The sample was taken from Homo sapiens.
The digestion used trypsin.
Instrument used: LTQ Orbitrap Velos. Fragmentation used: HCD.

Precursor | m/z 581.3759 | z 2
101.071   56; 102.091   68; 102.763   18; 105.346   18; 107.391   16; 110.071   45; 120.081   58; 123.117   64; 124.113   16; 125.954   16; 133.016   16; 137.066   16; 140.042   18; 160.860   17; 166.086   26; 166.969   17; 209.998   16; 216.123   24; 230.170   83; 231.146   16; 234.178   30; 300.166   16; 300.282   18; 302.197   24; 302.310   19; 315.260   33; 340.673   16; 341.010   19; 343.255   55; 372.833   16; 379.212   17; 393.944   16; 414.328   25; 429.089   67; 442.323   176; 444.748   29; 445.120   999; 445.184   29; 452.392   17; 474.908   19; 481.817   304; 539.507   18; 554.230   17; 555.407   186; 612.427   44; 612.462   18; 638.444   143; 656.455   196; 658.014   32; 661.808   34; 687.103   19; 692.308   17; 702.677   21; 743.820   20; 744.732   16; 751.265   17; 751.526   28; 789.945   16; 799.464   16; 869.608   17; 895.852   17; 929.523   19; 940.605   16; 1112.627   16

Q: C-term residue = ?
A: Phenylalanine (F).

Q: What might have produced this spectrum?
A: (+229.16)-LVLTLQVF [probable]

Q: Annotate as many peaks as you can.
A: 101.071 = imm. Q, 120.081 = imm. F, 166.086 = y1, 230.170 = whole tag, 315.260 = a1, 343.255 = b1, 414.328 = a2, 442.323 = b2, 555.407 = b3, 638.444 = b4-H2O, 656.455 = b4, 751.526 = b5-H2O

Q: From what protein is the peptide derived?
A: Mucin-6 (MUC6, Q6W4X9), residues 2420 to 2427.

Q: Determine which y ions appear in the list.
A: y1.